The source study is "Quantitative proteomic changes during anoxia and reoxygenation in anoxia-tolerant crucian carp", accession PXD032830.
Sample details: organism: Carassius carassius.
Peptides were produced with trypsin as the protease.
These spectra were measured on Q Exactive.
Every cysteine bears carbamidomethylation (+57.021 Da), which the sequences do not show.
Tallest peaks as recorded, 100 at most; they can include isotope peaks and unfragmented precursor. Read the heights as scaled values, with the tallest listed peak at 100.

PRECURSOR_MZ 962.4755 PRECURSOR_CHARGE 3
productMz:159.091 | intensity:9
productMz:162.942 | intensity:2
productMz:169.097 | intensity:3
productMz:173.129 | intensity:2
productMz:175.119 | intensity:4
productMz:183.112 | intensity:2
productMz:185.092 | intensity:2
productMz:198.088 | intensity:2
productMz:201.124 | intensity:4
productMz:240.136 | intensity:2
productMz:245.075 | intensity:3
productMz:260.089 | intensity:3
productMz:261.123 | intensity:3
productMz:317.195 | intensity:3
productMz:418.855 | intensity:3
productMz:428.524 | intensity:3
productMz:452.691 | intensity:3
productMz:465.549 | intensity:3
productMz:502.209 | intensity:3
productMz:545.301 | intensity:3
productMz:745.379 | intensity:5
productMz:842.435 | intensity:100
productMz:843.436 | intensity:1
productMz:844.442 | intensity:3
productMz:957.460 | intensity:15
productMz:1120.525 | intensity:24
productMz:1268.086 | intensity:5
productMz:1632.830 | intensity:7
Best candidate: ISVDEALQHPYINVWYDPAEVEAAR
Est. probability: 0.90
PTMs: none
Calculated monoisotopic mass: 2884.4032 Da
Bonds covered: 9 of 24
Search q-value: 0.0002
Peak identities:
y1 175.12
y3 317.20
y5 545.30
y7 745.38
y8 842.44
y9 957.46
y10 1120.53
y14 1632.83
b2 201.12
b2-H2O 183.11
a2 173.13
int(PA) 169.10
int(DE) 245.08
int(PY) 261.12
Imm-W 159.09
y8 isotope 843.44